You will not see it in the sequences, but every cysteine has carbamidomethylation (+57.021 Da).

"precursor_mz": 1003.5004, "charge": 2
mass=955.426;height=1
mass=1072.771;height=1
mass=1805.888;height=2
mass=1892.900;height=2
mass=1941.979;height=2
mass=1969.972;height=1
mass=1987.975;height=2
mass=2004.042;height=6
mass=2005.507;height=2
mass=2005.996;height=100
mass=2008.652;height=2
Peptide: LSGGGDW(+31.99)HIAYVLLYGPR [0.35]
Measured neutral mass: 2004.986 Da
Matched peaks: {"b9": 955.426, "y16": 1805.888, "y17": 1892.900}

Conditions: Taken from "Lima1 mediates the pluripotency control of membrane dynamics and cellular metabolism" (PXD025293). The sample material stems from Mus musculus. The sample: treatment: proximity-dependent biotinylation of Lima1 interactors; extract: anti-biotin antibody enrichment of biotinylated peptides. The enzyme used for digestion was trypsin. Instrument for these spectra: timsTOF Pro. Note that fragments of known charge are reported as if singly charged.